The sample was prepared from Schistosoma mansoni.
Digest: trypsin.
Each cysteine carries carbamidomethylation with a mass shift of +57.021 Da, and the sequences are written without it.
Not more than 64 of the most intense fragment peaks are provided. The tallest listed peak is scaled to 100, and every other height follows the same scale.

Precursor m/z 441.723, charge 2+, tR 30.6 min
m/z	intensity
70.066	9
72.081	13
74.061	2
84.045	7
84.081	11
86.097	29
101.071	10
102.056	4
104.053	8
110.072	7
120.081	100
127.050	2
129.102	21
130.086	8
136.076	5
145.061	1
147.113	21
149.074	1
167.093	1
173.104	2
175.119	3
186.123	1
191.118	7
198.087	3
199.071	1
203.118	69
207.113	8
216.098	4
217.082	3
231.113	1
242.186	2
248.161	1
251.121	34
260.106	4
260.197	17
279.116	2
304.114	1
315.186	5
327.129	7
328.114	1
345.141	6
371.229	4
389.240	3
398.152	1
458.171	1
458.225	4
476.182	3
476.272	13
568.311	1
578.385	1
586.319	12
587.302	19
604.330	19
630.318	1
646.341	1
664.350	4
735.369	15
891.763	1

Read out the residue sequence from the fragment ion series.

From precursor m/z 441.723 and charge 2+, the neutral mass comes to 881.431 Da.

With water plus a proton (19.018) as the starting point, the y ladder from the C-terminus reads:
y1 147.113: +128.095 = K
y2 260.197: +113.084 = L/I
y3 389.240: +129.043 = E
y4 476.272: +87.032 = S
y5 604.330: +128.058 = Q
y6 735.369: +131.039 = M
MH+ - last y ion: 147.07 = F

The matching sequence is FMQSELK, which has a calculated mass of 881.432 Da. Caveat: nothing in these steps tells L from I.

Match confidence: 0.99
Peaks accounted for:
- Imm-F, 120.081
- a2, 251.121
- Imm-L/I, 86.097
- y1-H2O, 129.102
- y1, 147.113
- y5-NH3, 587.302
- y5, 604.330
- y2, 260.197
- y6, 735.369
- y4, 476.272
- y5-H2O, 586.319
- Imm-K-NH3, 84.081
- Imm-Q, 101.071
- y1-NH3, 130.086
- Imm-M, 104.053
- internal-QSE-H2O, 327.129
- Imm-E-H2O, 84.045
- internal-QSE, 345.141
- internal-MQ, 260.106
- internal-QS, 216.098
- y3-H2O, 371.229
- Imm-E, 102.056
- internal-QSEL, 458.225
- internal-SE, 217.082
- y3, 389.240
- internal-QS-H2O, 198.087
- internal-MQSE, 476.182
- y2-H2O, 242.186
- b2, 279.116
- internal-SE-H2O, 199.071